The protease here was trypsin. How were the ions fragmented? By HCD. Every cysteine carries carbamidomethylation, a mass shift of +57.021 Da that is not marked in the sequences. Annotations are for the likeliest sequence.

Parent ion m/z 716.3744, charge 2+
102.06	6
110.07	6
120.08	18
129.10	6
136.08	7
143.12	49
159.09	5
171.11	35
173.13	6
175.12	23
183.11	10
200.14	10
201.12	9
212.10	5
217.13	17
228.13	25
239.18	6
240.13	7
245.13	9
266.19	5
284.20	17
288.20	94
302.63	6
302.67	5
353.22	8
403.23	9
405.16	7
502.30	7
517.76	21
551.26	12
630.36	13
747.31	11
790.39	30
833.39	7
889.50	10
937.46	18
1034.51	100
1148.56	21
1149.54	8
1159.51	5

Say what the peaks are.
175.12: y1 +R; 288.20: y2 +I; 403.23: y3 +D; 502.30: y4 +V; 630.36: y5 +Q; 790.39: y6 +C; 937.46: y7 +F; 1034.51: y8 +P; 517.76: y8++; 1148.56: y9 +N; 171.11: b2 +GI; 284.20: b3 +L; 266.19: b3-H2O; 143.12: a2; 200.14: int. LN-CO; 212.10: int. NP; 217.13: int. PF-CO; 228.13: int. LN; 245.13: int. PF; 405.16: int. PFC; 747.31: int. PFCQVD; 120.08: imm F

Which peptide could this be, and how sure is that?
GILNPFCQVDIR (very high, 99%)

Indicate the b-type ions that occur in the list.
b2 and b3.

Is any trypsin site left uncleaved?
No missed sites.